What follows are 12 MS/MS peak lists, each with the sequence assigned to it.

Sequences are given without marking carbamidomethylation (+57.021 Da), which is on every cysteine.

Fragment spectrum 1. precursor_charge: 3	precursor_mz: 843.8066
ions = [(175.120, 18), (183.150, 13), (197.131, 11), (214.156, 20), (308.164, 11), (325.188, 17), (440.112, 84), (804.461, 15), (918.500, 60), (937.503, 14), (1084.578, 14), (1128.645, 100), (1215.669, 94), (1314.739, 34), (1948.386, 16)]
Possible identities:
* QITIIDSPSFIVSPLNSSSALALR | 0.90
Fragment matches:
1128.645	y11
1215.669	b11
918.500	y9
1314.739	b12
214.156	a2
175.120	y1
325.188	b3-H2O
804.461	y8
1084.578	b10-H2O
937.503	b9-H2O

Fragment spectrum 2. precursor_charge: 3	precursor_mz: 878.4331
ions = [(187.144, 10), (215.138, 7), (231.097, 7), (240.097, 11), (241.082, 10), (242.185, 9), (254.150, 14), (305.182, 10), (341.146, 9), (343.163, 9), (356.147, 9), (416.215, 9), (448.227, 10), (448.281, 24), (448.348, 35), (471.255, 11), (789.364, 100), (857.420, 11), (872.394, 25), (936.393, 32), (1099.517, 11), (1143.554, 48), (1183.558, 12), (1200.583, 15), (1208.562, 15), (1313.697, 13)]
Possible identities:
* LKNDIEEQETLLGTIM(ox)PEEESAK | 0.90
Fragment matches:
789.364	y7
1143.554	y11-CH4SO
936.393	y8
872.394	y8-CH4SO
1200.583	b10
1208.562	b21^2
1183.558	b10-NH3
1099.517	b9
471.255	b4
305.182	y3
187.144	internal-TL-CO
356.147	internal-PEE
416.215	y4-H2O
242.185	b2
343.163	internal-NDI
231.097	internal-ET
215.138	internal-TL

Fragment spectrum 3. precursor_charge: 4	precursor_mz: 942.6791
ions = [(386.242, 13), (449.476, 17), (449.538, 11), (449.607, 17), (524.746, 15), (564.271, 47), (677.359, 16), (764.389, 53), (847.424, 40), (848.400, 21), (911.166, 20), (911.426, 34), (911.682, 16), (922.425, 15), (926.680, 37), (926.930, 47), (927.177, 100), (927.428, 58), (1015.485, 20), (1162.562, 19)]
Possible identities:
* KEKEEEELFPESERPEM(ox)LSEQEHM(ox)SISGSSAR | 0.90
Fragment matches:
927.177	parent-CH4SO^4+2i
927.428	parent-CH4SO^4+3i
764.389	y8
564.271	y6
926.930	parent-CH4SO^4+i
847.424	y9-CH4SO
926.680	parent-CH4SO^4
911.426	y9
1015.485	b8
1162.562	b9
677.359	y7
524.746	y10^2
386.242	b3

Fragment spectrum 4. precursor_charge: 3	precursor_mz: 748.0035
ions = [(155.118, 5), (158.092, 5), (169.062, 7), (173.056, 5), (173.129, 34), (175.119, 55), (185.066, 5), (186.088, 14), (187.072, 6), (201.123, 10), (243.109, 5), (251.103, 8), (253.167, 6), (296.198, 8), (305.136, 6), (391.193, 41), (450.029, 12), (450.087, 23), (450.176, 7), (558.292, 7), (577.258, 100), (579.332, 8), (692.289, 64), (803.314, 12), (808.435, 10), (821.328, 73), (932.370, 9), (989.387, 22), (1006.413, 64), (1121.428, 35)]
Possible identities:
* LSLQHTQQNADGQEDGESER | 0.99
Fragment matches:
577.258	y5
821.328	y7
692.289	y6
1006.413	y9
175.119	y1
391.193	y3
1121.428	y10
173.129	a2
989.387	y9-NH3
186.088	internal-NA
803.314	y7-H2O
808.435	b7
201.123	b2
932.370	y8-NH3
579.332	b5
296.198	b3-H2O
187.072	internal-AD
243.109	internal-QN
158.092	y1-NH3
173.056	internal-DG

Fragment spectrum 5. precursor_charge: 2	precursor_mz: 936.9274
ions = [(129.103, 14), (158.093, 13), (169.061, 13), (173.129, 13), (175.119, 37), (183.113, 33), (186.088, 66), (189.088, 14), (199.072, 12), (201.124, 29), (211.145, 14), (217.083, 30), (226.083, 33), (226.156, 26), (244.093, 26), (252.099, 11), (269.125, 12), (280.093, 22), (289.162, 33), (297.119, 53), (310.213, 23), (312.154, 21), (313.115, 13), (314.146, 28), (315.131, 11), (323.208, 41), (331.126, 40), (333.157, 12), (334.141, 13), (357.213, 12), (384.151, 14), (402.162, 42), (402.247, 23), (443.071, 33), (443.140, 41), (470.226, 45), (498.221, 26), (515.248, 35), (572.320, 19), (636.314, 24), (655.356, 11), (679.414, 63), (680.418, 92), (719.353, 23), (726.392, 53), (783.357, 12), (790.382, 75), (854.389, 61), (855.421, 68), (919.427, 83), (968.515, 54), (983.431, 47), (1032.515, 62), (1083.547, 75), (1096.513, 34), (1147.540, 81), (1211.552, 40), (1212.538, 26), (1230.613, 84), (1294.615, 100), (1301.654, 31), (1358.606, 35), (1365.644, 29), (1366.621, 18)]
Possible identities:
* LSENAFDLEAM(ox)SM(ox)LNR | 0.99
Fragment matches:
1294.615	y11-CH4SO
919.427	y8-CH4SO
1147.540	y10-CH4SO
1032.515	y9-CH4SO
854.389	y7
297.119	internal-ENA-H2O
983.431	y8
402.162	internal-SENA
331.126	internal-SEN
1211.552	y10
175.119	y1
515.248	b5
1358.606	y11
1096.513	y9
183.113	b2-H2O
289.162	y2
1365.644	y12-CH4SO
201.124	b2
498.221	b5-NH3
636.314	y5
719.353	y6-CH4SO
402.247	y3
312.154	b3-H2O
572.320	y5-CH4SO
313.115	internal-SEN-H2O
158.093	y1-NH3
334.141	internal-AFD
173.129	a2
333.157	internal-NAF
783.357	y6
315.131	internal-ENA

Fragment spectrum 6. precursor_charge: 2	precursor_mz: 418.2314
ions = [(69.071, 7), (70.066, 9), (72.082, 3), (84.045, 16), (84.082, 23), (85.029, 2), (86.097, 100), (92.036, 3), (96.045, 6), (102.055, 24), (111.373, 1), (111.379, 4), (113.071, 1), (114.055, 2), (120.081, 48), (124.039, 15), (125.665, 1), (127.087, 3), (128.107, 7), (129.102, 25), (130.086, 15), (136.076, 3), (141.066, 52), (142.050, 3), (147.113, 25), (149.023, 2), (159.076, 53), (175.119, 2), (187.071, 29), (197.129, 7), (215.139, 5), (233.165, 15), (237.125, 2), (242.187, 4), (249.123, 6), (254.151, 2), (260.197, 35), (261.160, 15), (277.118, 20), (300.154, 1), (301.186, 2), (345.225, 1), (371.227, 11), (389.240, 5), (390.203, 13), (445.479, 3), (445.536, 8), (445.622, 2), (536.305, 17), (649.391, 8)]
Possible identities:
* GEIFELK | 0.99
Fragment matches:
86.097	imm L/I
159.076	a2
120.081	imm F
260.197	y2
187.071	b2
147.113	y1
129.102	y1-H2O
102.055	imm E
84.082	imm K-NH3
277.118	internal-FE
536.305	y4
84.045	imm E-H2O
233.165	internal-IF-CO
261.160	internal-IF
130.086	y1-NH3
390.203	internal-EIF
371.227	y3-H2O
649.391	y5
249.123	internal-FE-CO
389.240	y3
242.187	y2-H2O
300.154	b3

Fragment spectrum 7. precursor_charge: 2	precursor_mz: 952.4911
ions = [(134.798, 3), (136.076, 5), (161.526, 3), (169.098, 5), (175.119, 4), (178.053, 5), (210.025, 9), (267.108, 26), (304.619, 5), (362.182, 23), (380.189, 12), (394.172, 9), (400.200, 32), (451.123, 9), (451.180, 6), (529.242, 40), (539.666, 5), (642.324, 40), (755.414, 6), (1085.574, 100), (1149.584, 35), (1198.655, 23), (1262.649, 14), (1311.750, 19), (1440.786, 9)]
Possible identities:
* YVHELIPAVM(ox)TCIVSR | 0.90
Fragment matches:
1085.574	y10-CH4SO
529.242	b4
642.324	b5
1149.584	y10
400.200	b3
1311.750	y12-CH4SO
1262.649	y11
1440.786	y13-CH4SO
755.414	b6
136.076	imm Y
175.119	y1

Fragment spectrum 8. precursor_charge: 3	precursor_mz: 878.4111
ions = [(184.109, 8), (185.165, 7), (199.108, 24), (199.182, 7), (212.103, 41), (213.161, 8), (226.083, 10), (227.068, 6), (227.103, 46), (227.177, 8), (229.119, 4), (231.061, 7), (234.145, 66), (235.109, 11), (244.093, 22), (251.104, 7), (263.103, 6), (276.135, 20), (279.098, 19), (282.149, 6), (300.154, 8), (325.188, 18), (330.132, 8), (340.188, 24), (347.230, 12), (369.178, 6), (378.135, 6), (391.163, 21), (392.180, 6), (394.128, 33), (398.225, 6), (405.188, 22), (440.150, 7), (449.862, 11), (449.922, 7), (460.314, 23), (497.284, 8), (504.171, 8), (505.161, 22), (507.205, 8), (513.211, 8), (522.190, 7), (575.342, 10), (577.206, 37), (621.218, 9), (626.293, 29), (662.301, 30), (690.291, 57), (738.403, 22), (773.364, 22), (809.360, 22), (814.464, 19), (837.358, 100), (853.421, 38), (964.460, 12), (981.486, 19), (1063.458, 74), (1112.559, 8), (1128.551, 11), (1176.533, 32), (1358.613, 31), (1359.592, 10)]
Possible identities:
* M(ox)YEHLFPELVDDFQDYDLISK | 0.99
Fragment matches:
837.358	b6
1063.458	b8
234.145	y2
690.291	b5
227.103	internal-PE
853.421	y7
577.206	b4
1176.533	b9
1358.613	y11
662.301	a5
626.293	b5-CH4SO
340.188	internal-PEL
199.108	internal-PE-CO
460.314	y4
773.364	b6-CH4SO
738.403	y6
244.093	internal-QD
809.360	a6
391.163	internal-DFQ
276.135	internal-FQ
279.098	internal-DY
981.486	y8
347.230	y3
964.460	y8-NH3
1128.551	y9
235.109	internal-DF-CO
575.342	y5
227.177	internal-LI
330.132	internal-VDD
513.211	b4-CH4SO
213.161	internal-LV
507.205	internal-DYDL
251.104	internal-DY-CO
440.150	b3
199.182	internal-LI-CO
231.061	internal-DD
185.165	internal-LV-CO
392.180	internal-YDL
263.103	internal-DF
229.119	internal-DL

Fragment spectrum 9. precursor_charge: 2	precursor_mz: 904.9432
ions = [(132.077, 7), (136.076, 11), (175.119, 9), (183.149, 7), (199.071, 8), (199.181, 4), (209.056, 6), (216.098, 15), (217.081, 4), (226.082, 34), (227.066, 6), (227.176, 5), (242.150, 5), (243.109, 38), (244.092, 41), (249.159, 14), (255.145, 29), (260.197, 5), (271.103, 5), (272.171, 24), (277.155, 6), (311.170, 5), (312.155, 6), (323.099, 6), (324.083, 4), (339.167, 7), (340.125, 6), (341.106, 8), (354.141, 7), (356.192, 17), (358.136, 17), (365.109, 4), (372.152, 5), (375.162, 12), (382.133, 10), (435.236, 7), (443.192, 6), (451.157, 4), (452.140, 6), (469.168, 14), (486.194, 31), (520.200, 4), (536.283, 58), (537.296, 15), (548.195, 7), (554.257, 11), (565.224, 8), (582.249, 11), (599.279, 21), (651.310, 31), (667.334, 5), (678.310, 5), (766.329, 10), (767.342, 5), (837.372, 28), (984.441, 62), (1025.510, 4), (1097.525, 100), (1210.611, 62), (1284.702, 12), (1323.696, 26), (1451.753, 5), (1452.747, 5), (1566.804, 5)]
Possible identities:
* NENQLIIFADDTYPR | 0.99
Fragment matches:
1097.525	y9
984.441	y8
1210.611	y10
536.283	y4
244.092	b2
243.109	internal-NQ
226.082	b2-H2O
651.310	y5
486.194	b4
255.145	y2-NH3
837.372	y7
1323.696	y11
272.171	y2
599.279	b5
356.192	internal-NQL
358.136	b3
216.098	a2
469.168	b4-NH3
136.076	imm Y
582.249	b5-NH3
766.329	y6
175.119	y1
341.106	b3-NH3
199.071	internal-DT-H2O
435.236	y3
354.141	internal-ENQ-H2O
227.066	b2-NH3
340.125	b3-H2O
242.150	internal-QL
227.176	internal-LI
1452.747	y12+i
372.152	internal-ENQ
1451.753	y12
199.181	internal-LI-CO
217.081	internal-DT

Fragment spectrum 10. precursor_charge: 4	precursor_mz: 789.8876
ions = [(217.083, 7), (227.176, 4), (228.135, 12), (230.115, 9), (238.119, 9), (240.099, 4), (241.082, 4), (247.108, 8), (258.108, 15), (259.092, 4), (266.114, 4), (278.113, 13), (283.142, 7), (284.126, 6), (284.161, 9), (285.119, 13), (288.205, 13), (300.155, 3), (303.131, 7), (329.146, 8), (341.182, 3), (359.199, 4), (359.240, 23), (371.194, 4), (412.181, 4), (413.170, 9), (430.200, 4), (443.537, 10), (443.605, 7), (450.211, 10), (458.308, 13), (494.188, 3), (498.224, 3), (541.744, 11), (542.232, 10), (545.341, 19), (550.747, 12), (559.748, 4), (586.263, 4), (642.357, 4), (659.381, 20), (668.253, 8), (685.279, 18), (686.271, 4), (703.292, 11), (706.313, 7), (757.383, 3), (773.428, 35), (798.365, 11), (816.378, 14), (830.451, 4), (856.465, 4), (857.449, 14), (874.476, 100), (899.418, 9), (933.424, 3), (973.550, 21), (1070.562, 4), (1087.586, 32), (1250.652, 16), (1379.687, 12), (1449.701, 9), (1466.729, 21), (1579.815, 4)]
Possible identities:
* QTAEESGITNSASSTLLSEYNVTNNSVALR | 0.99
Fragment matches:
874.476	y8
773.428	y7
1087.586	y10
359.240	y3
973.550	y9
1466.729	y13
659.381	y6
545.341	y5
685.279	b7-H2O
1250.652	y11
816.378	b8
857.449	y8-NH3
458.308	y4
285.119	internal-TNS-H2O
278.113	internal-YN
288.205	y2
1379.687	y12
798.365	b8-H2O
703.292	b7
1449.701	y13-NH3
413.170	b4-NH3
899.418	b9-H2O
230.115	b2
217.083	internal-ES
283.142	b3-H2O
303.131	internal-TNS
284.126	b3-NH3
1579.815	y14
412.181	b4-H2O
856.465	y8-H2O
430.200	b4
1070.562	y10-NH3
259.092	internal-EE
241.082	internal-EE-H2O
686.271	b7-NH3
227.176	internal-LL
642.357	y6-NH3
494.188	internal-SEYN

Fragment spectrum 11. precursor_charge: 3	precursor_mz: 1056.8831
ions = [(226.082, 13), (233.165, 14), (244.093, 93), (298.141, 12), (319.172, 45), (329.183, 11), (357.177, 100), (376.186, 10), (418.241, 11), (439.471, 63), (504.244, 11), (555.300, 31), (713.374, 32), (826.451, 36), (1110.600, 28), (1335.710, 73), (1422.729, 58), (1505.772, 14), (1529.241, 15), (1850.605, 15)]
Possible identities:
* NELFLDVLESVNLLM(ox)SPQGQVLSAHVSGR | 0.90
Fragment matches:
357.177	b3
244.093	b2
1335.710	y13
1422.729	y14
319.172	y3
826.451	y8
713.374	y7
555.300	y5
1110.600	y11
1505.772	y15-CH4SO
226.082	b2-H2O
418.241	y4
329.183	a3
504.244	b4
376.186	internal-FLD

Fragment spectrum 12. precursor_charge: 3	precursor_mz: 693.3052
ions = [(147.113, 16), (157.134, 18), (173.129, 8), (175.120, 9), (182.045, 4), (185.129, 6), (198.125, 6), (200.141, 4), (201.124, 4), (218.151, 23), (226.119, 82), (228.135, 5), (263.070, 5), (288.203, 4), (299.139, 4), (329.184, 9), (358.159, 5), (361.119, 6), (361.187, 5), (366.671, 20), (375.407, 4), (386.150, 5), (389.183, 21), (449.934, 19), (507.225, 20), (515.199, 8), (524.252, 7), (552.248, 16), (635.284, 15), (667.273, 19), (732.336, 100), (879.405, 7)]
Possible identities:
* IAPQYYDM(ox)SNFPQCEAK | 0.90
Fragment matches:
732.336	y6
226.119	internal-PQ
218.151	y2
389.183	internal-PQY
366.671	y6^2
507.225	y4
667.273	internal-PQYYD
157.134	a2
552.248	internal-PQYY
147.113	y1
635.284	y5
329.184	y3-H2O
879.405	y7
361.119	internal-CEA
185.129	b2
198.125	internal-PQ-CO
263.070	internal-DM(ox)
358.159	y6-NH3^2
386.150	internal-PQC
201.124	y2-NH3
200.141	y2-H2O

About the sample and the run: Origin (species): Homo sapiens. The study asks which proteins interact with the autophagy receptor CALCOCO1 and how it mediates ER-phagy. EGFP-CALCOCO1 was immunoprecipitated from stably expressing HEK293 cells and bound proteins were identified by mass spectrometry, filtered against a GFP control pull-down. Sample conditions: strain: Flp-In T-REx HEK293; material: cell lysate; genotype: stable expression of EGFP-CALCOCO1; treatment: bait: EGFP-CALCOCO1; extract: GFP immunoprecipitate. Proteins were subjected to digestion with trypsin. Acquisition details: instrument Q Exactive, fragmentation HCD.